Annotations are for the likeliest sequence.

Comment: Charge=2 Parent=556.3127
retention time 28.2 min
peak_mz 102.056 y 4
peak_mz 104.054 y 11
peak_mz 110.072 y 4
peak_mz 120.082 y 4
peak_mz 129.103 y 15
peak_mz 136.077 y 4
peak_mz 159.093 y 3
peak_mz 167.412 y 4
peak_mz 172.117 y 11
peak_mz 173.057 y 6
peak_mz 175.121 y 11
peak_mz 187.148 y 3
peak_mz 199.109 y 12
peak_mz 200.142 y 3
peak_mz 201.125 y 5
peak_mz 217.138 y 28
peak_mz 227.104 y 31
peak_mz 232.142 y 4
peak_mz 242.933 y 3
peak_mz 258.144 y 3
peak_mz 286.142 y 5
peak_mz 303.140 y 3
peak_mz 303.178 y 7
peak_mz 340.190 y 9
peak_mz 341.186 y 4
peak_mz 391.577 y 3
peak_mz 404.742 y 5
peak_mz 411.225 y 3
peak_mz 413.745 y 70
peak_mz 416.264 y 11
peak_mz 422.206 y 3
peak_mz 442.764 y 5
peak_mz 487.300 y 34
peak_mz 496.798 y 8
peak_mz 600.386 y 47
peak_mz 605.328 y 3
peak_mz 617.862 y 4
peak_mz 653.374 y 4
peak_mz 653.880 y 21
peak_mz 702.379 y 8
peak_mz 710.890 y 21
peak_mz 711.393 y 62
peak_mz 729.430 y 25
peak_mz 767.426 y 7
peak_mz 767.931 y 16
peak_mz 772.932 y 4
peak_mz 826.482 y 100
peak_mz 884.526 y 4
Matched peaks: y1+ +R at 175.121, y2+ +G at 232.142, y3+ +A at 303.178, y4+ +L at 416.264, y5+ +A at 487.300, y6+ +I at 600.386, y7+ +E at 729.430, y8+ +P at 826.482, y8++ at 413.745, b2+ +DG at 173.057, b3+ +L at 286.142, y8-H2O++ at 404.742, a3+ at 258.144, internal PE-CO at 199.109, internal PE at 227.104, internal LPE at 340.190, internal PEIA at 411.225, imm. E at 102.056
Proposed sequence: DGLPEIALAGR
Match probability: 99%
Modifications: none | Error: +6.8 ppm | Intensity explained: 58% | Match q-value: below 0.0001 | Measured neutral mass: 1110.611 Da | Residues whose order the peaks leave open: D1-G2

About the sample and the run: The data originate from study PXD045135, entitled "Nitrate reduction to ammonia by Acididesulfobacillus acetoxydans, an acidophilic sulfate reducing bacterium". Sample: Acididesulfobacillus acetoxydans. The protease here was trypsin. Setup: Orbitrap Exploris 480, HCD.